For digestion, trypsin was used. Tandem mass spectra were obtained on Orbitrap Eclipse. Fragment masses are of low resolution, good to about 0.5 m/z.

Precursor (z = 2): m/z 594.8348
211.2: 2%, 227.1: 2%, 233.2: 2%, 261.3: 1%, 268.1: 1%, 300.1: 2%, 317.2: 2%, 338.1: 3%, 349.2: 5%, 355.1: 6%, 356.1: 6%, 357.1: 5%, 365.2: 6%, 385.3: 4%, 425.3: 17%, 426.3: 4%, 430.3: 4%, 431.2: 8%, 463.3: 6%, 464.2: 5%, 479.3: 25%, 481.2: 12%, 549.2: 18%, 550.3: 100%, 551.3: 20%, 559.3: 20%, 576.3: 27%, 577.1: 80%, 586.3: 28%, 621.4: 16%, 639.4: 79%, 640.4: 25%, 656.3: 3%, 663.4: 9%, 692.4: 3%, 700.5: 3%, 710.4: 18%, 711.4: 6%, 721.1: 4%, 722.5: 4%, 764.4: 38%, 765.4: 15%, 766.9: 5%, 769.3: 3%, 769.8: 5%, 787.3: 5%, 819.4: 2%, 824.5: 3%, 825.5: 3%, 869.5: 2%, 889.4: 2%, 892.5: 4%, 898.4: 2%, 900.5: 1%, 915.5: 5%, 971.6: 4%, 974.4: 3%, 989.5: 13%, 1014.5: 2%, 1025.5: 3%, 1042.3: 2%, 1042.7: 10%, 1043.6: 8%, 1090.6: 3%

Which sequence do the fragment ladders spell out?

Precursor: m/z 594.8348; charge: 2+; neutral mass: 1187.655 Da.

Series: y; read from: C-terminus; start: water plus a proton (19.018):
y(n) 365.2: +346.2 = residues left unassigned
y(n) 479.3: +114.1 = N
y(n) 550.3: +71.0 = A
y(n) 663.4: +113.1 = L/I
y(n) 764.4: +101.0 = T
Subtract the last y ion from the whole peptide (MH+): 424.3 = residues left unassigned

b series from the N-terminal end, starting value H+ (1.007):
b(n) 425.3: +424.3 = residues left unassigned
b(n) 639.4: +214.1 = tentatively D + V, or L/I + T, order unknown
b(n) 710.4: +71.0 = A
b(n) 824.5: +114.1 = N
b(n) 971.6: +147.1 = F
b(n) 1042.7: +71.1 = A
From: last b ion; to: whole peptide (MH+ - H2O); difference: 128.0 = K/Q

That gives [424.3]TLANFA(K/Q); these steps do not settle the rest. Read L as L or I.

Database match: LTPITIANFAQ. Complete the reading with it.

424.3 Da is LTPI, whose residues add up to 424.269.
Calculated mass 1187.655 Da; observed 1187.655 Da.

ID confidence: secure
Assigned peaks: y3 (365.2), b4 (425.3), b4 M+1 (426.3), y4 (479.3), y5 (550.3), y5 M+1 (551.3), b6-H2O (621.4), b6 (639.4), b6 M+1 (640.4), y6 (663.4), b7-H2O (692.4), b7 (710.4), b7 M+1 (711.4), y7 (764.4), y7 M+1 (765.4), b8 (824.5), b9 (971.6), b10-NH3 (1025.5), b10 (1042.7), b10 M+1 (1043.6)